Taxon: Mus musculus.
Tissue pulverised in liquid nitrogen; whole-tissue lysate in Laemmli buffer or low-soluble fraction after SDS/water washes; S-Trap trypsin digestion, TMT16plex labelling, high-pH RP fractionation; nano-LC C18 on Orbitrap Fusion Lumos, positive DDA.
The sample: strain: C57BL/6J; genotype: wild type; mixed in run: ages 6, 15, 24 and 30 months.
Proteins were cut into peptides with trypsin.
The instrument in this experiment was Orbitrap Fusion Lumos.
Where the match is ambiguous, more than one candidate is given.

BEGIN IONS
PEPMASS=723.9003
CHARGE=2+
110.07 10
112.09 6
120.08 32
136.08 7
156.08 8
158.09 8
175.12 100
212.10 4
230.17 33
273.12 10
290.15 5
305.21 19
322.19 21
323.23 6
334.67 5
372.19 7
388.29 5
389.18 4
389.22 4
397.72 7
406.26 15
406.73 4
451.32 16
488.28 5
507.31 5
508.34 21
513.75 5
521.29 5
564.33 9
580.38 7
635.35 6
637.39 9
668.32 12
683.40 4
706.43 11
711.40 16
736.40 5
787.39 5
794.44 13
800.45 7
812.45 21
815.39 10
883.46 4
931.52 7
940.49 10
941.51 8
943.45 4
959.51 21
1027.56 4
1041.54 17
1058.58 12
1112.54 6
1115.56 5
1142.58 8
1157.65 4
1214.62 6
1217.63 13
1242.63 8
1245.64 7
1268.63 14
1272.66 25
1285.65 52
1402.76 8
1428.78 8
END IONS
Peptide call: (tmtpro)-TTGFTFVVDR (confidence 99%)
Elemental formula: C60[13C]7H104N14[15N]2O19; Calculated monoisotopic mass: 1445.7839 Da; Precursor error: +1.5 ppm; Explained intensity: 49%; Backbone bonds with an ion: 9 of 9; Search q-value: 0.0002; Source protein: Lysocardiolipin acyltransferase 1 (Lclat1, Q3UN02); Position in protein: 197-206; Organism: Mus musculus; Order taken from the database: none
Peak annotations: R-17 immonium at 112.09, F immonium at 120.08, y_1-17 at 158.09, y_1 at 175.12, y_2-17 at 273.12, y_2 at 290.15, intact tag at 305.21, y_3-17 at 372.19, y_3 at 389.22, b_1 at 406.26, y_4 at 488.28, b_2 at 507.31, b_3 at 564.33, y_5 at 635.35, a_4 at 683.40, b_4 at 711.40, y_6 at 736.40, b_5-18 at 794.44, b_5 at 812.45, y_7 at 883.46, a_6 at 931.52, y_8 at 940.49, b_6-18 at 941.51, b_6 at 959.51, y_9 at 1041.54, b_7 at 1058.58, b_8 at 1157.65